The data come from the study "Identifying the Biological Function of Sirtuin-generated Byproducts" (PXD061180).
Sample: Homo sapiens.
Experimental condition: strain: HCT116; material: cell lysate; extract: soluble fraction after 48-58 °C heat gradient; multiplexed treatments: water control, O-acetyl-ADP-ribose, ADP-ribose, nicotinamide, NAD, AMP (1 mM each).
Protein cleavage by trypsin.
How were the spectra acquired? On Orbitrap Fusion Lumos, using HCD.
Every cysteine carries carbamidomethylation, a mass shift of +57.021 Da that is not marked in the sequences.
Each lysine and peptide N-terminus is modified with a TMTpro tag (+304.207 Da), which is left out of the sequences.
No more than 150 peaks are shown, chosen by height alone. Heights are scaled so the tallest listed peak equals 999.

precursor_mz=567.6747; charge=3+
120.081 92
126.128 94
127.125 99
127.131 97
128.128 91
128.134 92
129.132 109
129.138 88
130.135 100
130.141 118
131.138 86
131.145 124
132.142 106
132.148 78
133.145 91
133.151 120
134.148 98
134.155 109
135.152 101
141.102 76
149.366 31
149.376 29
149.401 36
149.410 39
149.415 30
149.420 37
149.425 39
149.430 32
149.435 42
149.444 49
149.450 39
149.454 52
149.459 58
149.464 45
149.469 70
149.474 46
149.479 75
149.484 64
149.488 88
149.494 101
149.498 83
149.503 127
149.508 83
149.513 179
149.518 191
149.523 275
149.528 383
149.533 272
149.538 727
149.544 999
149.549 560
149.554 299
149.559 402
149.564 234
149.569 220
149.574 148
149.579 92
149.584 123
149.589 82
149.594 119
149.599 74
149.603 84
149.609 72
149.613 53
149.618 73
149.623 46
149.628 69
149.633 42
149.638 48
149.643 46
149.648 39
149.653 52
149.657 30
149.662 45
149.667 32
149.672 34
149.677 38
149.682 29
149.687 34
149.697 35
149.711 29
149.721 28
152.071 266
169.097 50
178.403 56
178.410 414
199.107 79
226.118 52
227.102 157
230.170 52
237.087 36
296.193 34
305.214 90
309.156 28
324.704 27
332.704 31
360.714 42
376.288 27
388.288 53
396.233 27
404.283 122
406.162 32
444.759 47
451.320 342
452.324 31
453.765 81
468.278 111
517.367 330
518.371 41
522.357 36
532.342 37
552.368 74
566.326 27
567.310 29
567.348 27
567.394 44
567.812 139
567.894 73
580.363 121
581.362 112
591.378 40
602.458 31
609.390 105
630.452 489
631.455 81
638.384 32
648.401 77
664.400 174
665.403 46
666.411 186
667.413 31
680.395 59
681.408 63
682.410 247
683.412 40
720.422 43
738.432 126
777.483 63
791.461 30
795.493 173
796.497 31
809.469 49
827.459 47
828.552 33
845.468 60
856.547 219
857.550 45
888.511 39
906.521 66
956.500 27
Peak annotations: 451.320 y1, 580.363 y2, 681.408 y3, 738.432 y4, 809.469 y5, 906.521 y6, 453.765 y6^2, 468.278 b1, 682.410 b3, 795.493 b4, 720.422 y4-18, 360.714 y4-18^2, 791.461 y5-18, 396.233 y5-18^2, 888.511 y6-18, 444.759 y6-18^2, 664.400 b3-18, 777.483 b4-18, 305.214 intact tag, 126.128 reporter ion, 127.125 reporter ion, 127.131 reporter ion, 128.128 reporter ion, 128.134 reporter ion, 129.132 reporter ion, 129.138 reporter ion, 130.135 reporter ion, 130.141 reporter ion, 131.138 reporter ion, 131.145 reporter ion, 132.142 reporter ion, 132.148 reporter ion, 133.145 reporter ion, 133.151 reporter ion, 134.148 reporter ion, 134.155 reporter ion, 135.152 reporter ion, 452.324 y1 13C, 665.403 b3-18 13C, 683.412 b3 13C, 796.497 b4 13C
Top candidate: YITLPAGTEK, probability 90%
PTMs: only the fixed ones; Chemical formula: C66[13C]14H131N13[15N]4O22; Calculated mass: 1700.0006 Da; Share of listed intensity explained: 25%; Bond coverage: 8 of 9; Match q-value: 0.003; Source protein: Rho GTPase-activating protein 4 (ARHGAP4, P98171); Residues whose order the peaks leave open: I2-T3